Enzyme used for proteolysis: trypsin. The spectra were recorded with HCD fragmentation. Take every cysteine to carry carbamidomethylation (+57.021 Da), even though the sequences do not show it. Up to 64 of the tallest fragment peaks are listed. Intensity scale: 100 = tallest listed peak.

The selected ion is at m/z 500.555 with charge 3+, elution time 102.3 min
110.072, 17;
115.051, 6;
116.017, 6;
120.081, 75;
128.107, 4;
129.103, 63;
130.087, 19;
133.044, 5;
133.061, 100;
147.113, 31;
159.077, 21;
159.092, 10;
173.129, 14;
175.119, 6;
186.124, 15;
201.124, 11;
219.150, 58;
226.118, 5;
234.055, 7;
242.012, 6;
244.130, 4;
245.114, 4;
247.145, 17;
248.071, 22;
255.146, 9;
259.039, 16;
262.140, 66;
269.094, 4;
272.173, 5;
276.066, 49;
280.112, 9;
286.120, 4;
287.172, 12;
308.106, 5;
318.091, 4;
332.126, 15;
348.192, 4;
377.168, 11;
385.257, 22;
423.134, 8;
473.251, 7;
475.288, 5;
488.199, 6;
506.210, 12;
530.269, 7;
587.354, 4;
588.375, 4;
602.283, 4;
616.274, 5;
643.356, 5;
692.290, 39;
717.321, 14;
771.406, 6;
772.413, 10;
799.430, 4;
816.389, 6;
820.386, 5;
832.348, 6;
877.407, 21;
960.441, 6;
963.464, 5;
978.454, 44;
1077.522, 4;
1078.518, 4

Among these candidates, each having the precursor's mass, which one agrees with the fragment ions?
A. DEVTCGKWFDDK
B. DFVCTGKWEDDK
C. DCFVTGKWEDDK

The answer is C.

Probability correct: 0.99
Peak identities:
m/z 147.113: y1
m/z 262.140: y2
m/z 377.168: y3
m/z 506.210: y4
m/z 692.290: y5
m/z 820.386: y6
m/z 877.407: y7
m/z 978.454: y8
m/z 1077.522: y9
m/z 276.066: b2
m/z 423.134: b3
m/z 129.103: y1-H2O
m/z 130.087: y1-NH3
m/z 244.130: y2-H2O
m/z 245.114: y2-NH3
m/z 488.199: y4-H2O
m/z 960.441: y8-H2O
m/z 248.071: a2
m/z 159.077: int TG
m/z 173.129: int VT-CO
m/z 186.124: int GK
m/z 201.124: int VT
m/z 219.150: int FV-CO
m/z 247.145: int FV
m/z 280.112: int CF-CO
m/z 287.172: int TGK
m/z 308.106: int CF
m/z 348.192: int FVT
m/z 473.251: int TGKW
m/z 120.081: imm. F
m/z 133.044: imm. C(cam)
m/z 159.092: imm. W
m/z 1078.518: y9 13C
Probable second peptide in the scan: RNATSLQHLLSGAK (3+, m/z 499.28): y5 475.288, b5 530.269, y6 588.375, b6 643.356